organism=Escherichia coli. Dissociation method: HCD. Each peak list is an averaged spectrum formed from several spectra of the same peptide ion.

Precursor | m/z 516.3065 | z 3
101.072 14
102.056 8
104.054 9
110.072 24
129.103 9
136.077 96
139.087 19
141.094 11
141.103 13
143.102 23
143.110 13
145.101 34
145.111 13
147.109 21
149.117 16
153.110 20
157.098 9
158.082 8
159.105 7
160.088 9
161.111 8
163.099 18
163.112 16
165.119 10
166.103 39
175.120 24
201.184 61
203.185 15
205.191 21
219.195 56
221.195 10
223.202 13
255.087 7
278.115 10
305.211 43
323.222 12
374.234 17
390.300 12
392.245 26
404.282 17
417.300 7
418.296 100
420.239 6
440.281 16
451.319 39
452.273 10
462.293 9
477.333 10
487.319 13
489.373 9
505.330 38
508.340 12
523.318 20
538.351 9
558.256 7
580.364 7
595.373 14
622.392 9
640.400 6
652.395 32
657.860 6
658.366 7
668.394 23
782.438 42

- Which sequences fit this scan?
  [iTRAQ8plex]-SLYNLGGSK[iTRAQ8plex]
Match probability: 99%

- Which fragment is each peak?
  136.08: Imm-Y | 305.21: tag ion | 782.44: b4 | 451.32: y1 | 505.33: b2 | 652.40: y4 | 392.25: b1 | 668.39: b3 | 374.23: y5-H2O²⁺ | 595.37: y3 | 487.32: b2-H2O | 477.33: a2 | 538.35: y2 | 640.40: a3

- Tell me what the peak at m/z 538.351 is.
  The peak at m/z 538.351 belongs to y2, i.e. the last 2 residues (SK), charge 1+.

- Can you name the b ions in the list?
  b1, b2, b3 and b4.

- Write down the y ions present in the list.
  y1, y2, y3 and y4.